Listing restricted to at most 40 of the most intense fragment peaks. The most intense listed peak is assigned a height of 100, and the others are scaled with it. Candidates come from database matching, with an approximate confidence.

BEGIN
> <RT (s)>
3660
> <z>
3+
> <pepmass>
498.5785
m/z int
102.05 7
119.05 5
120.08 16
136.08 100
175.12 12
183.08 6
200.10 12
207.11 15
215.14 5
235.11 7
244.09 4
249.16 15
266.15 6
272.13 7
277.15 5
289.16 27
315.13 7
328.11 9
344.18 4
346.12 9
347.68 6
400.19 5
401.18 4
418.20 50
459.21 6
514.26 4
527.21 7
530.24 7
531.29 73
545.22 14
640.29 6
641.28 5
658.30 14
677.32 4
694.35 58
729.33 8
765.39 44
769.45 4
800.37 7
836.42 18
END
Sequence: AQDTELAAYLENR
Conf.: 99%
Other candidates: n/a
PTMs: none; Elemental formula: C63H100N18O24; Precursor error: -1.4 ppm; Matched intensity: 93%; Bond coverage: 10 of 12; Precursor neutral mass: 1492.714 Da
Explained peaks:
immonium E 102.05
immonium Y 136.08
y1 175.12
b2-NH3 183.08
b2 200.10
int. AY-CO 207.11
int. AY 235.11
int. QD 244.09
int. YL-CO 249.16
y4++ 266.15
y2-NH3 272.13
int. YL 277.15
y2 289.16
b3 315.13
int. DTE-H2O 328.11
int. TEL 344.18
int. DTE 346.12
y5++ 347.68
y3-H2O 400.19
y3-NH3 401.18
y3 418.20
int. DTEL 459.21
y4-NH3 514.26
b5-H2O 527.21
y4 531.29
b5 545.22
b6-H2O 640.29
b6 658.30
y5-NH3 677.32
y5 694.35
b7 729.33
y6 765.39
b8 800.37
y7 836.42

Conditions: The sample was obtained from Homo sapiens. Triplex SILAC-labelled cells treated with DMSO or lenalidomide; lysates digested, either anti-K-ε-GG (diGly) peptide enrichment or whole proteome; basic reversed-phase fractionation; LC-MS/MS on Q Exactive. Conditions of this sample: extract: whole proteome; method: triplex SILAC (light/medium/heavy), basic reversed-phase fractionation, Q Exactive; silac mix: light lenalidomide 1 uM, medium lenalidomide 10 uM, heavy DMSO; fraction: 18. Cleaved with trypsin. MS/MS fragmentation: HCD.